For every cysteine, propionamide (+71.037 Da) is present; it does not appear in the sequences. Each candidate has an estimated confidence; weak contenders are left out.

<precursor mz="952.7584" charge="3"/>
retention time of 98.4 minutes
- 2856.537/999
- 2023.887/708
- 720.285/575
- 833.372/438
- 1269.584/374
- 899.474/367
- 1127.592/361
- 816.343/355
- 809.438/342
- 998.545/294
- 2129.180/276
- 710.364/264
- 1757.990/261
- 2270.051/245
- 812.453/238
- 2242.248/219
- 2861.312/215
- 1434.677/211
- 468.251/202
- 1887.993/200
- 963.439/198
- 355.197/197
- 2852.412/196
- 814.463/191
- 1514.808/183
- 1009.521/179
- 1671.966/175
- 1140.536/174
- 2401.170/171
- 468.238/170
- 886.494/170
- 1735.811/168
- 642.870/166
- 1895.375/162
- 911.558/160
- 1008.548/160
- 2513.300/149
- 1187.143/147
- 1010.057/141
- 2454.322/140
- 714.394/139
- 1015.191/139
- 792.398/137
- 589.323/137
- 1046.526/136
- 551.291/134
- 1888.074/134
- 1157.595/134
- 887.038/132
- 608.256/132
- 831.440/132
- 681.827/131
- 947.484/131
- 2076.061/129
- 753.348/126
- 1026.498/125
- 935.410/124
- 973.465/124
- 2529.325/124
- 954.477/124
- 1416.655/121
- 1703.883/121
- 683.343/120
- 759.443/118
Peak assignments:
  468.251 y4
  710.364 y6
  720.285 b6
  792.398 y7-17
  809.438 y7
  816.343 b7-17
  833.372 b7
  1140.536 y10
  1269.584 y11
  1416.655 y12
  2023.887 y17
Matches:
1) FDENDVITCFANFESDEVELSYAK 90%
Molecular formula: C126H182N28O46S
Intensity explained: 27%
Bond coverage: 8 of 23
Taxon: Homo sapiens
Neutral mass: 2855.253 Da
Stretches of unproven order: F1-V6, T8-N12, S15-E17, E19-L20, S21-K24

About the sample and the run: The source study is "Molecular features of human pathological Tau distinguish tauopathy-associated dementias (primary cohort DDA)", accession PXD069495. Derived from Homo sapiens. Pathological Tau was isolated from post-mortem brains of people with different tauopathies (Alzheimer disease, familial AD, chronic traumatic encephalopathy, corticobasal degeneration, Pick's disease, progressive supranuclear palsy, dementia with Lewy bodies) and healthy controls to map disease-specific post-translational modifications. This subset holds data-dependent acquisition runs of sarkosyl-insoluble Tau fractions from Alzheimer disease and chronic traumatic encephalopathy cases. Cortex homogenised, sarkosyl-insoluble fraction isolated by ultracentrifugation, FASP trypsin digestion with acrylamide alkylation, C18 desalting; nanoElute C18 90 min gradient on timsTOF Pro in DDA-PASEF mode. Sample details: material: cerebral cortex; clinical group: Alzheimer disease; extract: sarkosyl-insoluble fraction. For digestion, trypsin was used. MS instrument: timsTOF Pro.